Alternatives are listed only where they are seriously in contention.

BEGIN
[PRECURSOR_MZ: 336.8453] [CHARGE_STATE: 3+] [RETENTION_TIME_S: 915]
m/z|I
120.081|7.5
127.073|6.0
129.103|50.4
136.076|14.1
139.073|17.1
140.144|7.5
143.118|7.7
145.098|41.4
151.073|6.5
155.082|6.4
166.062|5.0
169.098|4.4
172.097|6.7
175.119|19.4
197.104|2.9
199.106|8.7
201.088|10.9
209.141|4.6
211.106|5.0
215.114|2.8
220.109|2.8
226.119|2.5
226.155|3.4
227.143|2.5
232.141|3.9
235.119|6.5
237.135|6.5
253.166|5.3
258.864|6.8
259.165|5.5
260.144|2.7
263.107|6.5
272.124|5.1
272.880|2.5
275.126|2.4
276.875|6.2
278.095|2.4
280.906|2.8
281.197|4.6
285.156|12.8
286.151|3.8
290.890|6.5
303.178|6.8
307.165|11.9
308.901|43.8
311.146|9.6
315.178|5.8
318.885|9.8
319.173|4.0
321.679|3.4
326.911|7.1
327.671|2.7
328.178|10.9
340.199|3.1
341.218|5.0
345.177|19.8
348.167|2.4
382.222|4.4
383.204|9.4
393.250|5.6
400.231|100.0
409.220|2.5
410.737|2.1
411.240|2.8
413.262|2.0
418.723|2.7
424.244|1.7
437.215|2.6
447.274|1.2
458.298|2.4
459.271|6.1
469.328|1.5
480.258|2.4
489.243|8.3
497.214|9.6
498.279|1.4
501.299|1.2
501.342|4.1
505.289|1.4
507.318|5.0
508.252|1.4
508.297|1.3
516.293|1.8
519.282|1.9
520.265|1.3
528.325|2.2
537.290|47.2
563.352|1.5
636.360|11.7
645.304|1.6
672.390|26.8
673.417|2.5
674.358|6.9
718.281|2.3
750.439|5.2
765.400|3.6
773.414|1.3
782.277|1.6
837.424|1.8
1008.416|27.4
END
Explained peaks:
175.119,y1+ +R
232.141,y2+ +G
303.178,y3+ +A
400.231,y4+ +P
537.290,y5+ +H
636.360,y6+ +V
765.400,y7+ +E
383.204,y7++
418.723,y8++ +A
215.114,y2-NH3+
286.151,y3-NH3+
382.222,y4-H2O+
520.265,y5-NH3+
155.082,b2-H2O+
226.119,b3-H2O+
145.098,a2+
272.124,int(AAE)
437.215,int(AEVH)
Sequences that fit:
1) TAAEVHPAGR (0.99)
Molecular formula: C42H69N15O14; Precursor error: -0.8 ppm; From protein: Tyrosine-protein kinase receptor UFO (AXL, P30530); Residues: 856-865; Protein's organism: Homo sapiens; Precursor neutral mass: 1007.514 Da; Residues the ladder does not order: T1-A2

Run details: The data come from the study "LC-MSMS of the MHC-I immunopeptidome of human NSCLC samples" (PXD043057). Organism(s): Homo sapiens. Frozen tumor tissue homogenized in CHAPS lysis buffer; MHC I complexes immunoprecipitated with W6/32 antibody beads, acid-eluted, peptides desalted on C18 stage tips; label-free nanoLC-MS/MS (C18, positive mode) on Q Exactive HF or Orbitrap Exploris 480. Note that the peptides were measured with no protease digestion.